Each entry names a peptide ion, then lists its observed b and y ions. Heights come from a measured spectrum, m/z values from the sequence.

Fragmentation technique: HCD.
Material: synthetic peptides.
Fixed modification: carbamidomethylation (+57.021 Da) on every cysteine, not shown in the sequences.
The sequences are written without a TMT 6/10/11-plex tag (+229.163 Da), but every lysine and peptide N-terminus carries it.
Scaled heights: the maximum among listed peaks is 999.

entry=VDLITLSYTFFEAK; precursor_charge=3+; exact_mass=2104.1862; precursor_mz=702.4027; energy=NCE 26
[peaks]
362.216 -> I=100 [y4 2+]
376.276 -> I=729 [y1]
447.313 -> I=979 [y2]
576.355 -> I=769 [y3]
670.434 -> I=260 [b4]
723.424 -> I=999 [y4]
771.481 -> I=120 [b5]
870.492 -> I=500 [y5]
884.565 -> I=280 [b6]
1235.708 -> I=120 [b9]
$$$$

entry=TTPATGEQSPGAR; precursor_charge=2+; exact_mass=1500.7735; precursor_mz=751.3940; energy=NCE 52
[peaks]
175.119 -> I=976 [y1]
246.156 -> I=92 [y2]
303.178 -> I=46 [y3]
331.218 -> I=999 [b1]
400.230 -> I=655 [y4]
432.266 -> I=678 [b2]
487.262 -> I=207 [y5]
600.355 -> I=299 [b4]
615.321 -> I=184 [y6]
701.403 -> I=126 [b5]
758.425 -> I=172 [b6]
801.385 -> I=69 [y8]
887.467 -> I=126 [b7]
902.433 -> I=57 [y9]
973.470 -> I=69 [y10]
1070.522 -> I=92 [y11]
$$$$

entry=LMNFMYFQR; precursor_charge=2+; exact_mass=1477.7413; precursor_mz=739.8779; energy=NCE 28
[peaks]
175.119 -> I=749 [y1]
303.178 -> I=120 [y2]
343.254 -> I=999 [b1]
474.295 -> I=370 [b2]
588.338 -> I=170 [b3]
613.309 -> I=220 [y4]
735.406 -> I=310 [b4]
744.350 -> I=160 [y5]
866.447 -> I=549 [b5]
891.418 -> I=120 [y6]
1005.461 -> I=300 [y7]
1029.510 -> I=519 [b6]
1136.502 -> I=529 [y8]
1176.578 -> I=300 [b7]
1304.637 -> I=190 [b8]
$$$$

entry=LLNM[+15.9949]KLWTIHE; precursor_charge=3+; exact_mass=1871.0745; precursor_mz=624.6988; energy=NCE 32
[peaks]
148.060 -> I=30 [y1]
285.119 -> I=999 [y2]
343.254 -> I=50 [b1]
398.203 -> I=110 [y3]
456.338 -> I=30 [b2]
499.251 -> I=70 [y4]
537.841 -> I=140 [b5 2+]
570.381 -> I=20 [b3]
594.383 -> I=310 [b6 2+]
685.330 -> I=30 [y5]
687.423 -> I=280 [b7 2+]
737.946 -> I=739 [b8 2+]
794.488 -> I=669 [b9 2+]
798.414 -> I=10 [y6]
$$$$

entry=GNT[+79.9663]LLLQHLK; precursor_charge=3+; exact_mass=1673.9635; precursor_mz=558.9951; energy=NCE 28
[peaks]
313.713 -> I=979 [y3 2+]
376.276 -> I=959 [y1]
377.742 -> I=240 [y4 2+]
401.235 -> I=30 [b2]
434.284 -> I=779 [y5 2+]
489.360 -> I=999 [y2]
490.826 -> I=210 [y6 2+]
547.368 -> I=440 [y7 2+]
582.249 -> I=100 [b3]
593.813 -> I=440 [b8 2+]
626.419 -> I=809 [y3]
650.355 -> I=180 [b9 2+]
695.333 -> I=170 [b4]
754.477 -> I=180 [y4]
808.417 -> I=529 [b5]
867.561 -> I=60 [y5]
921.501 -> I=230 [b6]
1049.559 -> I=200 [b7]
$$$$

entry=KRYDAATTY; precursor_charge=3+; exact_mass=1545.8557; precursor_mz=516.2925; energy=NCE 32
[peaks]
182.081 -> I=729 [y1]
283.129 -> I=320 [y2]
372.268 -> I=20 [b2 2+]
453.800 -> I=10 [b3 2+]
511.313 -> I=519 [b4 2+]
546.832 -> I=210 [b5 2+]
582.351 -> I=609 [b6 2+]
632.874 -> I=999 [b7 2+]
683.398 -> I=619 [b8 2+]
1163.694 -> I=10 [b6]
$$$$

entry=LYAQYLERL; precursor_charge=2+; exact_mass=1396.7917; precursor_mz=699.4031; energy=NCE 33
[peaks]
132.102 -> I=30 [y1]
288.203 -> I=609 [y2]
343.254 -> I=999 [b1]
417.246 -> I=70 [y3]
506.318 -> I=330 [b2]
530.330 -> I=60 [y4]
577.355 -> I=230 [b3]
633.856 -> I=639 [b8 2+]
693.393 -> I=100 [y5]
705.413 -> I=559 [b4]
821.452 -> I=80 [y6]
868.477 -> I=350 [b5]
892.489 -> I=180 [y7]
981.561 -> I=170 [b6]
1055.552 -> I=460 [y8]
1110.603 -> I=210 [b7]
$$$$

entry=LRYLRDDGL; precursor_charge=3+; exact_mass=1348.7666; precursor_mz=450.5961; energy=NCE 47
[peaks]
132.102 -> I=782 [y1]
189.123 -> I=144 [y2]
250.181 -> I=999 [b2 2+]
331.713 -> I=373 [b3 2+]
343.254 -> I=650 [b1]
388.255 -> I=265 [b4 2+]
466.306 -> I=72 [b5 2+]
499.355 -> I=84 [b2]
523.819 -> I=48 [b6 2+]
575.278 -> I=313 [y5]
662.419 -> I=60 [b3]
688.362 -> I=132 [y6]
775.503 -> I=193 [b4]
851.426 -> I=132 [y7]
$$$$

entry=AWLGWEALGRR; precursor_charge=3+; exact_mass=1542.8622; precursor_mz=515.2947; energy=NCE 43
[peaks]
175.119 -> I=969 [y1]
194.624 -> I=30 [y3 2+]
251.166 -> I=90 [y4 2+]
286.685 -> I=559 [y5 2+]
301.207 -> I=789 [b1]
351.206 -> I=110 [y6 2+]
388.242 -> I=150 [y3]
444.246 -> I=90 [y7 2+]
472.757 -> I=70 [y8 2+]
487.287 -> I=959 [b2]
501.326 -> I=110 [y4]
529.299 -> I=80 [y9 2+]
572.363 -> I=280 [y5]
600.371 -> I=440 [b3]
622.338 -> I=130 [y10 2+]
657.392 -> I=999 [b4]
685.383 -> I=100 [b10 2+]
701.405 -> I=90 [y6]
843.471 -> I=180 [b5]
887.485 -> I=20 [y7]
944.506 -> I=80 [y8]
972.514 -> I=70 [b6]
1043.551 -> I=30 [b7]
1057.590 -> I=20 [y9]
$$$$

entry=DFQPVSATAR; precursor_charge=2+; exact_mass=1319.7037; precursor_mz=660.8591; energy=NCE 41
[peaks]
175.119 -> I=769 [y1]
246.156 -> I=110 [y2]
345.197 -> I=939 [b1]
347.204 -> I=80 [y3]
418.241 -> I=70 [y4]
492.266 -> I=380 [b2]
505.273 -> I=100 [y5]
604.341 -> I=40 [y6]
620.324 -> I=999 [b3]
701.394 -> I=410 [y7]
717.377 -> I=70 [b4]
816.445 -> I=110 [b5]
829.453 -> I=80 [y8]
903.477 -> I=60 [b6]
974.514 -> I=30 [b7]
976.521 -> I=300 [y9]
1075.562 -> I=30 [b8]
$$$$

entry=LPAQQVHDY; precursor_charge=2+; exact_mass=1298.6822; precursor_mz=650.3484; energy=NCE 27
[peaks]
297.108 -> I=20 [y2]
343.254 -> I=330 [b1]
434.167 -> I=569 [y3]
440.307 -> I=20 [b2]
502.298 -> I=440 [b7 2+]
511.344 -> I=100 [b3]
533.235 -> I=90 [y4]
559.811 -> I=749 [b8 2+]
639.403 -> I=190 [b4]
661.294 -> I=30 [y5]
767.461 -> I=509 [b5]
789.353 -> I=20 [y6]
866.530 -> I=999 [b6]
957.442 -> I=270 [y8]
1003.589 -> I=20 [b7]
$$$$

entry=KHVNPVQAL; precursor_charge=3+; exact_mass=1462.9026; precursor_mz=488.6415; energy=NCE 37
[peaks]
132.102 -> I=120 [y1]
203.139 -> I=70 [y2]
362.747 -> I=150 [b2 2+]
412.281 -> I=140 [b3 2+]
469.303 -> I=999 [b4 2+]
517.829 -> I=220 [b5 2+]
567.363 -> I=190 [b6 2+]
587.428 -> I=20 [b1]
631.393 -> I=80 [b7 2+]
724.487 -> I=10 [b2]
937.598 -> I=20 [b4]
$$$$

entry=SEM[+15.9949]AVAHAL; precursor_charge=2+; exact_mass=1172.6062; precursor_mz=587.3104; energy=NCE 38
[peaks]
132.102 -> I=46 [y1]
203.139 -> I=81 [y2]
317.202 -> I=70 [b1]
340.198 -> I=523 [y3]
411.235 -> I=139 [y4]
446.245 -> I=186 [b2]
486.245 -> I=383 [b7 2+]
510.303 -> I=12 [y5]
521.763 -> I=116 [b8 2+]
581.341 -> I=23 [y6]
593.280 -> I=256 [b3]
664.317 -> I=720 [b4]
763.386 -> I=720 [b5]
834.423 -> I=999 [b6]
$$$$

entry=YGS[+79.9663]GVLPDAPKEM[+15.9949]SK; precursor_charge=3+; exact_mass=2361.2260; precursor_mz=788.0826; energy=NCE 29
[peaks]
376.276 -> I=140 [y1]
393.234 -> I=90 [b1]
450.255 -> I=50 [b2]
463.308 -> I=40 [y2]
597.352 -> I=190 [y6 2+]
610.343 -> I=40 [y3]
617.253 -> I=20 [b3]
632.870 -> I=999 [y7 2+]
690.384 -> I=20 [y8 2+]
738.910 -> I=519 [y9 2+]
773.343 -> I=120 [b5]
795.452 -> I=120 [y10 2+]
812.431 -> I=20 [b11 2+]
873.497 -> I=210 [y12 2+]
876.952 -> I=40 [b12 2+]
886.427 -> I=160 [b6]
1098.507 -> I=160 [b8]
1169.544 -> I=40 [b9]
1193.696 -> I=20 [y6]
$$$$